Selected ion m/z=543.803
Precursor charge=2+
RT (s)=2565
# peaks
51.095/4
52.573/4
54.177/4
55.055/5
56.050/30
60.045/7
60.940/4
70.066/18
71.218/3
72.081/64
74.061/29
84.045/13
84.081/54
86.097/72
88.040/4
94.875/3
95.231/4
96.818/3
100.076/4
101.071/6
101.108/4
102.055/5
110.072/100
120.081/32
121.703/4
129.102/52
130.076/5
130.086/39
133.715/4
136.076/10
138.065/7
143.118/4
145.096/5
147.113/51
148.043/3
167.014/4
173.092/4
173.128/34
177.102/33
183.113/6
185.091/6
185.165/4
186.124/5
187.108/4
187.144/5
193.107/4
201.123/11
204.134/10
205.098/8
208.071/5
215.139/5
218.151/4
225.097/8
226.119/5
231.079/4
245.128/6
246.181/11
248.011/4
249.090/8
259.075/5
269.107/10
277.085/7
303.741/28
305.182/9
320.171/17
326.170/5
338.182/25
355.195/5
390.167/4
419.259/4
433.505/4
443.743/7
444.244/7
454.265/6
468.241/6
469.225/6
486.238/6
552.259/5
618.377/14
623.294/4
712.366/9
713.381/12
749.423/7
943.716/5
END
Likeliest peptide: SLHMTVTAVK
ID confidence: 99%
PTMs: none; Formula: C47H83N13O14S; Calculated mass: 1085.5903 Da; Matched intensity: 60%; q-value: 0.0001; Protein: DNA-directed RNA polymerase subunit alpha (rpoA, A0A3F3H3N8); Residues: 133-142; Organism: Fructobacillus tropaeoli
Fragment ions: 60.045 a1; 72.081 immonium V; 74.061 immonium T; 84.081 immonium K-NH3; 86.097 immonium L/I; 101.108 immonium K; 110.072 immonium H; 129.102 y1-H2O; 130.086 y1-NH3; 145.096 internal TA-CO; 147.113 y1; 173.092 internal TA; 173.128 a2; 183.113 b2-H2O; 201.123 b2; 246.181 y2; 269.107 internal HM; 320.171 b3-H2O; 326.170 b6-H2O++; 338.182 b3; 443.743 y8++; 444.244 y8++ M+1; 469.225 b4; 552.259 b5-H2O; 618.377 y6; 749.423 y7
Likely interfering peptide: M(ox)EITSDSHPFYTGK [z=3] - 204.134 y2; 277.085 b2; 305.182 y3; 390.167 b3; 468.241 y4; 712.366 y6

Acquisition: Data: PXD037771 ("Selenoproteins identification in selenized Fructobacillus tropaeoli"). The sample was obtained from Fructobacillus tropaeoli. The sample: strain: CRL 2034; material: cell-free extract; medium: MRSf; time: 24 h growth; extract: size-exclusion chromatography selenium peak fraction, trypsin digest. The proteins were cleaved with trypsin. Recorded with HCD fragmentation (instrument: Q Exactive HF).